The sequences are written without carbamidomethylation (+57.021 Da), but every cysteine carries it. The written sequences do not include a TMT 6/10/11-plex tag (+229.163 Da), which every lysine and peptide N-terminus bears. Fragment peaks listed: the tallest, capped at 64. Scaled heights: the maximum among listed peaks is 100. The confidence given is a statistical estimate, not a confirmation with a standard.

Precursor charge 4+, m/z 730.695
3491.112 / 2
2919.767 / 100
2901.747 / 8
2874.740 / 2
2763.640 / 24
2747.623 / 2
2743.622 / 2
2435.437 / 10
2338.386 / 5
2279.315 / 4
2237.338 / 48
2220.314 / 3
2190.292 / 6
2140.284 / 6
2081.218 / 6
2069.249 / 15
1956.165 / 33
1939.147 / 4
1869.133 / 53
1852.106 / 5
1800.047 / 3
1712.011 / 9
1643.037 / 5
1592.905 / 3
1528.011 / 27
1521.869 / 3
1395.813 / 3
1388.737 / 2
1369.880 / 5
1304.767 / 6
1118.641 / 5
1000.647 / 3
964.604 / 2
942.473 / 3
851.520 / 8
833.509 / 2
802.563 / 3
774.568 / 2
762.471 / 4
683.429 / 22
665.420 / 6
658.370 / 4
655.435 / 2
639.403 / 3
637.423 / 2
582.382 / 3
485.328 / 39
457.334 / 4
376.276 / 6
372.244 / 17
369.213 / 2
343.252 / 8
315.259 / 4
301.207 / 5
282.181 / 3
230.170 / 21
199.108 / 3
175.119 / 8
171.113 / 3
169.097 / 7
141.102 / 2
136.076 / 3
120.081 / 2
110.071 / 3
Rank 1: AALPTPALSPEDKAVLQNLKR (confidence 99%)
Modifications: only the fixed ones
Formula: C123[13C]12H230N31[15N]3O36
Bond coverage: 13 of 20
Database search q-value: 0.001
Stretches of unproven order: P10-E11, K13-V15, L16-K20
Assigned peaks: internal PA-CO 141.10 | internal PA 169.10 | internal AV 171.11 | y1 175.12 | internal PT 199.11 | tag ion 230.17 | internal ALP 282.18 | b1 301.21 | internal PALS 369.21 | b2 372.24 | a3 457.33 | b3 485.33 | b4 582.38 | a5 655.44 | b5-H2O 665.42 | b5 683.43 | b6-H2O 762.47 | b7-H2O 833.51 | b7 851.52 | b8 964.60 | y6 1000.65 | y9 1528.01 | y10 1643.04 | y12-NH3 1852.11 | y12 1869.13 | y13-NH3 1939.15 | y13 1956.17 | y14 2069.25 | y15 2140.28 | y16-NH3 2220.31 | y16 2237.34 | y17 2338.39 | y18 2435.44 | parent 2919.77

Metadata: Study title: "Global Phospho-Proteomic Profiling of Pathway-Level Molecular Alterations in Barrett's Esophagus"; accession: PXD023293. The origin of the sample is Homo sapiens. Experimental condition: material: esophageal biopsy; multiplexed: Barrett's esophagus, paired adjacent normal and non-Barrett's control biopsies. Proteins were proteolysed with trypsin. Instrument: Q Exactive HF-X. Note that fragments of known charge are reported as if singly charged.